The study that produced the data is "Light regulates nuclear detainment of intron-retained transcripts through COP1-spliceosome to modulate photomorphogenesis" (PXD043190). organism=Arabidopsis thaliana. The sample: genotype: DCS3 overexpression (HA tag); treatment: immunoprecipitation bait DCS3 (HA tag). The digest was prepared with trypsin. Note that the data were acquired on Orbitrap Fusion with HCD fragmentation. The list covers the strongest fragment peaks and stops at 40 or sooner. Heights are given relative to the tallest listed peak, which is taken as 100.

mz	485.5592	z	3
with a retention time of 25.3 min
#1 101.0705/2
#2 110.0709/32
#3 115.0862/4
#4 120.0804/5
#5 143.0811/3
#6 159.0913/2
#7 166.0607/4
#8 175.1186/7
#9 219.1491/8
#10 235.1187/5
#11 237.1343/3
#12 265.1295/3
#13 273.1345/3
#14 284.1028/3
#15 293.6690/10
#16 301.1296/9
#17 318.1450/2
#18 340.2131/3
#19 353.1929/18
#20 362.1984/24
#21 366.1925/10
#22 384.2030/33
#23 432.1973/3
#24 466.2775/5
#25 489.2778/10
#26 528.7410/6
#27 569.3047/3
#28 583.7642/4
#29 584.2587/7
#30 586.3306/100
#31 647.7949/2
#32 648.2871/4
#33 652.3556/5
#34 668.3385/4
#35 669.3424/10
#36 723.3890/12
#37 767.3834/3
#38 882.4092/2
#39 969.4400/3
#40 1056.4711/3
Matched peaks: y1 (175.1186); y9-NH3++ (584.2587); y8++ (528.7410); y4 (652.3556); y3 (466.2775); a2 (115.0862); y10-NH3++ (648.2871); y9-H2O++ (583.7642); y5 (767.3834); b2 (143.0811); y7 (969.4400); y8 (1056.4711); imm W (159.0913); y6 (882.4092); imm Q (101.0705); y10-H2O++ (647.7949)
Suggested sequence: AAQQSSDDWYKR (prob. 99%)
Modified residues: none | Theoretical neutral mass: 1453.6586 Da | Error: -1.9 ppm | Share of listed intensity explained: 16% | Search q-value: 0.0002 | Neutral mass: 1453.656 Da | Order not shown by the fragments: Y10-K11